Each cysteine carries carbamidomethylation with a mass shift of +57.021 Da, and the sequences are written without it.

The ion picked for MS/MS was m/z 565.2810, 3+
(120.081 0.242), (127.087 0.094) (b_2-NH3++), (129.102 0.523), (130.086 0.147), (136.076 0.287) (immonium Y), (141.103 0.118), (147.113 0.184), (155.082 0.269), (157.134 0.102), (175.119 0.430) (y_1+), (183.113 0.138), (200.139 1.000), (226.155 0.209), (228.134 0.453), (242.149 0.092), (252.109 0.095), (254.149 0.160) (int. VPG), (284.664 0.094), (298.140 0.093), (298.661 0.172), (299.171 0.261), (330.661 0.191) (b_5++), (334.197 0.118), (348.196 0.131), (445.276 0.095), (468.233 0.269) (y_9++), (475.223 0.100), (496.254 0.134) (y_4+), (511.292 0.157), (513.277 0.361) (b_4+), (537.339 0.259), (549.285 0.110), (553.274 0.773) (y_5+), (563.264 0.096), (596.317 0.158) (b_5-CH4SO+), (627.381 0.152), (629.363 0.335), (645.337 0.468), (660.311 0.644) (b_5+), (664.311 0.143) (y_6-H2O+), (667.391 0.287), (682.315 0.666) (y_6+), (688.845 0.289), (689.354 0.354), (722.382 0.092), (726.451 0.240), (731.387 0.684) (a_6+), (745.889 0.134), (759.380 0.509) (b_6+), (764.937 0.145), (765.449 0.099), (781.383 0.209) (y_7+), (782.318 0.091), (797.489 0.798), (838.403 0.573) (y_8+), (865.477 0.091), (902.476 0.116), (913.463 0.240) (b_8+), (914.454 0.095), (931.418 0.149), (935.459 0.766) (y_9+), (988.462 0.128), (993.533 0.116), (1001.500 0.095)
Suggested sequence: IRNEM(+15.99)VPGVEGGYTR [high]
PTMs: oxidation on M5
Precursor error: -2.5 ppm
Explained intensity: 43%
Order not shown by the fragments: I1-E4, G12-T14

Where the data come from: Enzyme: trypsin. Fragment spectra were generated by HCD and measured on Q Exactive HF.